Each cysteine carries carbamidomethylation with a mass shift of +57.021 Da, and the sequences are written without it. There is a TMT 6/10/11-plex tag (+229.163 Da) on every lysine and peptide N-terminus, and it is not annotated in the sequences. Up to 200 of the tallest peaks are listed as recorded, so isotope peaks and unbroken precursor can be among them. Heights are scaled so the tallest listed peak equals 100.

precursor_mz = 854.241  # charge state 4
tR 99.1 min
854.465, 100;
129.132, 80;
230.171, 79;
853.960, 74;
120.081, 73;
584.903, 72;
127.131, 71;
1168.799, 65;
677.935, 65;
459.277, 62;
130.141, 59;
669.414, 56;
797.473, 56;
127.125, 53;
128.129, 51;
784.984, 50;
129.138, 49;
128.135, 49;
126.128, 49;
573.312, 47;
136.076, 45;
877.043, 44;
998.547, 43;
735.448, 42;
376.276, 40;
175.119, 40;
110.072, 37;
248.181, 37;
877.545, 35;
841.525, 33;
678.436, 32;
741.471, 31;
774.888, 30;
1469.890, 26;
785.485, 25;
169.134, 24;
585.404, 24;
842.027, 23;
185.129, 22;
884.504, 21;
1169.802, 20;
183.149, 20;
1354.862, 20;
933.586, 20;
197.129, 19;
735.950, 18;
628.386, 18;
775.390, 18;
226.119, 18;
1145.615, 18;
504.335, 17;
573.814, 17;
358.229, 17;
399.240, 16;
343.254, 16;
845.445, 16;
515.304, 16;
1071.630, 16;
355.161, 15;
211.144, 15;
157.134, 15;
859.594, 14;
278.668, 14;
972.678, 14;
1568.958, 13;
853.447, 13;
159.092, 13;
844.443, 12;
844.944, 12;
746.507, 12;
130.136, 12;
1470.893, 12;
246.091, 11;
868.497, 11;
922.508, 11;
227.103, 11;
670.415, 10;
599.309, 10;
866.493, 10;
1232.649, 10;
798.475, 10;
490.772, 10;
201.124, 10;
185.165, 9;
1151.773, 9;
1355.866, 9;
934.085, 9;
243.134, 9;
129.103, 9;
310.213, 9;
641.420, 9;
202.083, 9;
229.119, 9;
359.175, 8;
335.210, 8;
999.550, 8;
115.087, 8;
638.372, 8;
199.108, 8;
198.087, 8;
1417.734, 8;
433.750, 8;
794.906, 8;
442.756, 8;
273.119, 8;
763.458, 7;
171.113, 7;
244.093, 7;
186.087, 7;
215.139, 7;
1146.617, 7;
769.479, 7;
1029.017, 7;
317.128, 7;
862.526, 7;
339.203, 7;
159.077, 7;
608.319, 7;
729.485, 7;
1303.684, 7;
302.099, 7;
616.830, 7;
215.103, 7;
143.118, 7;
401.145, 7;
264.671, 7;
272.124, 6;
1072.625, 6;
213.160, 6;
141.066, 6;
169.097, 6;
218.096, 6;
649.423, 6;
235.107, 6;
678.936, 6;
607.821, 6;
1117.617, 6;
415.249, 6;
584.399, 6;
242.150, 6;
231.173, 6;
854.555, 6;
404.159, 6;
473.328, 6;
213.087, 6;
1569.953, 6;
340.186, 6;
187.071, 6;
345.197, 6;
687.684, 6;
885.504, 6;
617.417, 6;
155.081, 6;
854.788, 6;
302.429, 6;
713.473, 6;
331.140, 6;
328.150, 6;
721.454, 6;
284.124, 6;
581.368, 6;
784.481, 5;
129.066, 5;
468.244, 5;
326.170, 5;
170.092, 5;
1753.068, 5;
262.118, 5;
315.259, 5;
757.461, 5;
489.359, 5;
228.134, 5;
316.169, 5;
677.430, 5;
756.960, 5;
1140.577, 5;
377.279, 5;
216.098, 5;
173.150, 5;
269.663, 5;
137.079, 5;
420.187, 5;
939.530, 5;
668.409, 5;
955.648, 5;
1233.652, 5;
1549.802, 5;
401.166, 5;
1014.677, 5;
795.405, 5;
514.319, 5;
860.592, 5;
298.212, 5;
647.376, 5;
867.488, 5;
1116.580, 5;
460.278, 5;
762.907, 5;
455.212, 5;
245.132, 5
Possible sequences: {"QTPLQSNFSANMLALVDGEPVLLTLKR": "almost certain, 99%"}
Calculated monoisotopic mass: 3412.9158 Da
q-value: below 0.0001
Order not shown by the fragments: P3-L4, P20-V21, T24-K26
Labelled peaks: 175.119 -> y1; 746.507 -> y4; 859.594 -> y5; 972.678 -> y6; 1168.799 -> y8; 584.903 -> y8^2; 649.423 -> y9^2; 1354.862 -> y10; 677.935 -> y10^2; 1469.890 -> y11; 735.448 -> y11^2; 1568.958 -> y12; 784.984 -> y12^2; 841.525 -> y13^2; 1753.068 -> y14; 877.043 -> y14^2; 933.586 -> y15^2; 358.229 -> b1; 459.277 -> b2; 669.414 -> b4; 797.473 -> b5; 884.504 -> b6; 998.547 -> b7; 1145.615 -> b8; 1232.649 -> b9; 1303.684 -> b10; 1417.734 -> b11; 729.485 -> y4-NH3; 955.648 -> y6-NH3; 1151.773 -> y8-NH3; 866.493 -> b6-H2O; 641.420 -> a4; 769.479 -> a5; 1117.617 -> a8; 141.066 -> internal-SA-H2O; 157.134 -> internal-LA-CO; 159.077 -> internal-SA; 169.134 -> internal-PV-CO; 171.113 -> internal-TP-CO; 183.149 -> internal-PL-CO; 185.129 -> internal-LA; 185.165 -> internal-LV-CO; 186.087 -> internal-AN; 187.071 -> internal-GE; 197.129 -> internal-PV; 198.087 -> internal-QS-H2O; 199.108 -> internal-TP; 202.083 -> internal-SN; 211.144 -> internal-PL; 213.160 -> internal-LV; 215.103 -> internal-VD; 215.139 -> internal-LT; 216.098 -> internal-QS; 218.096 -> internal-NM-CO; 227.103 -> internal-EP; 235.107 -> internal-FS; 242.150 -> internal-LQ; 245.132 -> internal-ML; 246.091 -> internal-NM; 262.118 -> internal-NF; 272.124 -> internal-VDG; 273.119 -> internal-SAN; 284.124 -> internal-GEP; 298.212 -> internal-LAL; 302.099 -> internal-DGE; 310.213 -> internal-PVL; 316.169 -> internal-MLA; 317.128 -> internal-ANM; 326.170 -> internal-EPV; 339.203 -> internal-PLQ; 359.175 -> internal-NML; 401.166 -> internal-VDGE; 404.159 -> internal-SANM; 420.187 -> internal-NFSA; 120.081 -> imm(F); 230.171 -> cleaved tag; 126.128 -> reporter ion; 127.125 -> reporter ion; 127.131 -> reporter ion; 128.129 -> reporter ion; 128.135 -> reporter ion; 129.132 -> reporter ion; 129.138 -> reporter ion; 130.136 -> reporter ion; 130.141 -> reporter ion; 231.173 -> cleaved tag M+1; 460.278 -> b2 M+1; 585.404 -> y8^2 M+1; 670.415 -> b4 M+1; 678.436 -> y10^2 M+1; 678.936 -> y10^2 M+2; 735.950 -> y11^2 M+1; 785.485 -> y12^2 M+1; 798.475 -> b5 M+1; 842.027 -> y13^2 M+1; 860.592 -> y5 M+1; 877.545 -> y14^2 M+1; 885.504 -> b6 M+1; 934.085 -> y15^2 M+1; 999.550 -> b7 M+1; 1146.617 -> b8 M+1; 1169.802 -> y8 M+1; 1233.652 -> b9 M+1; 1355.866 -> y10 M+1; 1470.893 -> y11 M+1; 1569.953 -> y12 M+1

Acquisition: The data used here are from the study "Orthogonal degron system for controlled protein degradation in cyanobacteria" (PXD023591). Organism of origin: Synechococcus elongatus PCC 7942 = FACHB-805. The proteins had been digested by trypsin.